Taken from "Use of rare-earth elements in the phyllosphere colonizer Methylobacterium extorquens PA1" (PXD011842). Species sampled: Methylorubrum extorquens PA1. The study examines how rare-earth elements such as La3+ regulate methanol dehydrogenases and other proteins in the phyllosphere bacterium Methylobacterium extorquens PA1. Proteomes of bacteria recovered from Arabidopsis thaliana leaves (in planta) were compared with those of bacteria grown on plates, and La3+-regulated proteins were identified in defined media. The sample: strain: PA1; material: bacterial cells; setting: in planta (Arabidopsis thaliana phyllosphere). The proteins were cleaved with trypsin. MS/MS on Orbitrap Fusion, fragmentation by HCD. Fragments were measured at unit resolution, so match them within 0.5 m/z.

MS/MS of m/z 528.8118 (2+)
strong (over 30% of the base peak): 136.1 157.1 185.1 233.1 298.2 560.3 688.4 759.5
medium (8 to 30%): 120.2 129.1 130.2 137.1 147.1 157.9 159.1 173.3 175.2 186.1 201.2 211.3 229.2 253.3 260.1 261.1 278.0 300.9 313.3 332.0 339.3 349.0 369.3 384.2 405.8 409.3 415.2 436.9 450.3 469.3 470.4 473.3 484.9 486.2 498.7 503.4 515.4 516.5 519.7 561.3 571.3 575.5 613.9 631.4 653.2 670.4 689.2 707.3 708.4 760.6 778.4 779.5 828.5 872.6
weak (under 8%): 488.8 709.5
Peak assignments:
* 157.1 = a2
* 175.2 = y1
* 185.1 = b2
* 298.2 = b3
* 369.3 = b4
* 436.9 = y9++
* 473.3 = y4
* 560.3 = y5
* 561.3 = y5 isotope
* 631.4 = y6
* 670.4 = y7-H2O
* 688.4 = y7
* 689.2 = y7 isotope
* 759.5 = y8
* 760.6 = y8 isotope
* 872.6 = y9
Proposed peptide: ALLAGASGQLR (very high)
Modifications: none; Precursor error: +0.3 ppm; Bonds covered: 7 of 10; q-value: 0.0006